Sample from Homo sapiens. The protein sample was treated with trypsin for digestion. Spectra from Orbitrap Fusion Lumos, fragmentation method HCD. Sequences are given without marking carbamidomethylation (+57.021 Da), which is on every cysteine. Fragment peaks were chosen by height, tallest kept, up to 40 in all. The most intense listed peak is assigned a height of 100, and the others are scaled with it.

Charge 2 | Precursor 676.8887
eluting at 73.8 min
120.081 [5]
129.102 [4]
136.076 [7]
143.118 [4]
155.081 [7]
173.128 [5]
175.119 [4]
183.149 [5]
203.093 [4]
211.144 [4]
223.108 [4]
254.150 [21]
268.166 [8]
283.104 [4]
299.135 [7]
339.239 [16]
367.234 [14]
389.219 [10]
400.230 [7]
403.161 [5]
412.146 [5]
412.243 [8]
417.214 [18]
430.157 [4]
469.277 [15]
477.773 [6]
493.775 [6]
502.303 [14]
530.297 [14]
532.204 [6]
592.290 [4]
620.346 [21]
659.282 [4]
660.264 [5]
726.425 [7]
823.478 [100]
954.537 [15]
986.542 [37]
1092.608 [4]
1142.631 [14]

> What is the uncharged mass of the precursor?
The neutral mass is 1351.763 Da, from (m/z − 1.00728) × 2.

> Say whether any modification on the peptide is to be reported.
The answer is no.

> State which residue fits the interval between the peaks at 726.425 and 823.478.
It works out to 97.053, which fits proline (P) (residue mass 97.053).

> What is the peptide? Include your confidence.
  LPGVYPGGVLPGAR 0.99

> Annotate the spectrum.
m/z 136.076: Imm-Y
m/z 155.081: int PG
m/z 175.119: y1
m/z 183.149: a2
m/z 211.144: b2
m/z 254.150: int PGV
m/z 268.166: b3
m/z 339.239: a4
m/z 367.234: b4
m/z 400.230: y4
m/z 412.243: y9++
m/z 417.214: int PGVY
m/z 493.775: y10++
m/z 502.303: a5
m/z 530.297: b5
m/z 620.346: y13++
m/z 726.425: y8
m/z 823.478: y9
m/z 986.542: y10
m/z 1142.631: y12

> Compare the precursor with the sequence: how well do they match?
The calculated m/z equals 676.8879; accordingly, the error equals +1.2 ppm.

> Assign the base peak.
Ion y9 is the peak at m/z 823.478: the last 9 residues (PGGVLPGAR), charge 1+.